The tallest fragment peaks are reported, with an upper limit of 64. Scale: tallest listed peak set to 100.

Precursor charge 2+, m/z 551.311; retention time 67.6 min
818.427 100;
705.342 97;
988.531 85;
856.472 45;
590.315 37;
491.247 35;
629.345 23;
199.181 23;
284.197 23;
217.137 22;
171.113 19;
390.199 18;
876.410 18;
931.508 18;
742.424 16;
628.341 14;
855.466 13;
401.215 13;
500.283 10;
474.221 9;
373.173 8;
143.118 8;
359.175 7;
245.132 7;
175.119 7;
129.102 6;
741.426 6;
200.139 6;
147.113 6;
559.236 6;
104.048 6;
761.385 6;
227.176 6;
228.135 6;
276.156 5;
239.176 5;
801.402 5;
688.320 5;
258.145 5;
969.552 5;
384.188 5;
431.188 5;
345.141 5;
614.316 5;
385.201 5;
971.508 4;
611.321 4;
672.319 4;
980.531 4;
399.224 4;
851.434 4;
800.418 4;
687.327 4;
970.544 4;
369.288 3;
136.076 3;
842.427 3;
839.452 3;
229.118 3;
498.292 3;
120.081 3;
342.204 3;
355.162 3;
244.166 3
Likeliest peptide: IGIIDVTNEK, probability 99%
Modifications: none; Calculated monoisotopic mass: 1100.6077 Da; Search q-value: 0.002; Observed mass: 1100.607 Da; Stretches of unproven order: none
Annotated peaks: 818.427 (y7), 705.342 (y6), 988.531 (y9), 590.315 (y5), 491.247 (y4), 199.181 (internal II-CO), 284.197 (b3), 171.113 (b2), 390.199 (y3), 931.508 (y8), 474.221 (y4-NH3), 373.173 (y3-NH3), 143.118 (a2), 129.102 (y1-H2O), 147.113 (y1), 227.176 (internal II), 276.156 (y2), 801.402 (y7-NH3), 688.320 (y6-NH3), 258.145 (y2-H2O), 345.141 (internal TNE), 971.508 (y9-NH3), 399.224 (internal GIID), 800.418 (y7-H2O), 687.327 (y6-H2O), 229.118 (internal ID), 342.204 (internal IID)

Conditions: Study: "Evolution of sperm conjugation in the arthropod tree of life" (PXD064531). Digestion was done with trypsin. Instrument: Orbitrap Fusion Lumos.